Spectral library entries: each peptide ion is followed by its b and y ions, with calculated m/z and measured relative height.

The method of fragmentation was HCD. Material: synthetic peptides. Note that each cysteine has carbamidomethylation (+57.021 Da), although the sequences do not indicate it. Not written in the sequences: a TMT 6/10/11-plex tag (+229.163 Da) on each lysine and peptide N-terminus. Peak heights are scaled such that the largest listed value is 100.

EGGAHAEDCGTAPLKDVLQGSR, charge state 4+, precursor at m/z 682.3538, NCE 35
175.119;18.0% y1
262.151;2.0% y2
319.172;7.0% y3
341.180;100.0% b5^2
359.213;3.0% b1
376.698;37.0% b6^2
416.234;2.0% b2
441.219;29.0% b7^2
447.231;5.0% y4
447.940;3.0% y10^3
473.256;8.0% b3
498.733;45.0% b8^2
544.293;92.0% b4
560.315;5.0% y5
566.338;6.0% y8^2
578.748;8.0% b9^2
607.259;6.0% b10^2
622.880;3.0% y9^2
657.783;7.0% b11^2
659.383;26.0% y6
671.406;62.0% y10^2
681.352;18.0% b5
706.925;21.0% y11^2
723.033;3.0% b17^3
728.374;6.0% y18^3
752.389;7.0% b6
757.449;20.0% y12^2
774.410;9.0% y7
785.959;36.0% y13^2
865.975;46.0% y14^2
923.488;43.0% y15^2
988.009;34.0% y16^2
996.458;4.0% b8
1023.528;27.0% y17^2
1341.805;6.0% y10

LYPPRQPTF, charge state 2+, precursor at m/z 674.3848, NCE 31
166.086;3.0% y1
267.134;8.0% y2
343.254;54.0% b1
364.187;20.0% y3
421.730;2.0% y7^2
428.766;30.0% b5^2
492.245;2.0% y4
492.795;22.0% b6^2
506.318;81.0% b2
541.321;2.0% b7^2
591.845;11.0% b8^2
603.370;7.0% b3
648.346;4.0% y5
745.399;11.0% y6
842.452;100.0% y7
856.524;8.0% b5
984.583;2.0% b6
1005.515;71.0% y8

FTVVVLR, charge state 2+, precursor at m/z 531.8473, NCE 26
175.119;100.0% y1
288.203;6.0% y2
377.239;20.0% b1
478.286;10.0% b2
486.340;7.0% y4
577.355;19.0% b3
585.408;7.0% y5
676.423;55.0% b4
686.456;30.0% y6
775.492;85.0% b5
888.576;68.0% b6

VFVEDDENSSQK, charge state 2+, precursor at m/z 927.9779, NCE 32
329.239;100.0% b1
376.276;49.0% y1
476.307;68.0% b2
504.334;22.0% y2
575.375;41.0% b3
591.366;24.0% y3
678.398;20.0% y4
704.418;30.0% b4
763.862;1.0% y11^2
792.441;23.0% y5
819.445;49.0% b5
921.484;38.0% y6
934.472;40.0% b6
1036.511;41.0% y7
1063.515;13.0% b7
1151.538;23.0% y8
1177.557;10.0% b8
1264.589;7.0% b9
1280.580;30.0% y9
1351.621;4.0% b10
1379.649;20.0% y10
1479.680;7.0% b11
1526.717;37.0% y11

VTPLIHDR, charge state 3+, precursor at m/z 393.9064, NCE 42
175.119;52.0% y1
214.106;12.0% y3^2
290.146;16.0% y2
329.239;52.0% b1
427.205;27.0% y3
430.286;100.0% b2
527.339;2.0% b3
540.289;14.0% y4
640.423;6.0% b4
653.373;3.0% y5

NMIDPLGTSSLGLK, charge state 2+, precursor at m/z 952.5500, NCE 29
344.213;7.0% b1
376.276;13.0% y1
475.254;12.0% b2
489.360;3.0% y2
546.381;11.0% y3
588.338;17.0% b3
601.371;1.0% y10^2
659.465;3.0% y4
703.365;100.0% b4
746.497;3.0% y5
800.417;2.0% b5
833.529;5.0% y6
913.501;6.0% b6
970.523;2.0% b7
991.599;9.0% y8
1071.571;2.0% b8
1104.683;1.0% y9
1158.603;1.0% b9
1201.735;61.0% y10
1316.762;9.0% y11
1358.719;2.0% b11
1415.740;1.0% b12
1429.846;2.0% y12
1528.824;2.0% b13
1560.887;1.0% y13

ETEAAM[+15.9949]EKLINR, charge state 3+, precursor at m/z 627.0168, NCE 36
175.119;100.0% y1
289.162;19.4% y2
359.213;50.0% b1
402.246;11.1% y3
436.798;55.6% y5^2
460.260;16.7% b2
501.319;30.6% y6^2
515.330;16.7% y4
589.303;63.9% b3
645.874;19.4% y9^2
660.340;63.9% b4
682.860;44.4% b8^2
710.395;5.6% y10^2
731.377;63.9% b5
739.402;38.9% b9^2
760.919;16.7% y11^2
795.944;16.7% b10^2
852.966;36.1% b11^2
872.588;5.6% y5
1001.630;5.6% y6
1007.455;5.6% b7